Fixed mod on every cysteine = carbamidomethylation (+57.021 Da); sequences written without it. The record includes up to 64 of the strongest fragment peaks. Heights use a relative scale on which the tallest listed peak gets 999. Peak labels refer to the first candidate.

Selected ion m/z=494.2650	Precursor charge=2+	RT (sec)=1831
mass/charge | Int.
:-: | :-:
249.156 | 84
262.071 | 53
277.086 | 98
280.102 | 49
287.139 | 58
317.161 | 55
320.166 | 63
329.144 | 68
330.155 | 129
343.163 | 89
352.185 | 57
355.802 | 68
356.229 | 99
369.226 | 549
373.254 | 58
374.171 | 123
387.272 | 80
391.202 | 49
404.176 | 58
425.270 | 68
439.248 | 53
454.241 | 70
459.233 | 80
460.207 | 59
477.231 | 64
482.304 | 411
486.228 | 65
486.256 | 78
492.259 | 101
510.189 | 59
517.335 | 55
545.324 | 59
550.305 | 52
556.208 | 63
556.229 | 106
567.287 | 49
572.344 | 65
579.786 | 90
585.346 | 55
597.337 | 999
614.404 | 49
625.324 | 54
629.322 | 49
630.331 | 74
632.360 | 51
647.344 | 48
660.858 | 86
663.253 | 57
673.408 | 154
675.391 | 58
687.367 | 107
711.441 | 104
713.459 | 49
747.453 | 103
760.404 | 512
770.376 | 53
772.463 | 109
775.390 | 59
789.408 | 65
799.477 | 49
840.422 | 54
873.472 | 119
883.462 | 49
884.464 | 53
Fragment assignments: 369.226 (y3); 482.304 (y4); 597.337 (y5); 760.404 (y6); 873.472 (y7); 391.202 (b3); 374.171 (b3-NH3)
Candidates: {"NLYDLPPR": "near certain"}
Modified residues: none; Chemical formula: C45H70N12O13; Error: -3.1 ppm; Explained intensity: 41%; Backbone bonds with an ion: 5 of 7; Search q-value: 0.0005; Protein: Glutamine synthetase (glnA, A0A0H3C9D7); Order not fixed by the main ion series: P6-R8

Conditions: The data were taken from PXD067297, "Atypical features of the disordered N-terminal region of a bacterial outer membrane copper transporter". The analysed material came from Caulobacter vibrioides NA1000. Conditions of this sample: strain: NA1000; medium: PYE. Digestion protease: trypsin. The peptides were measured on timsTOF Pro.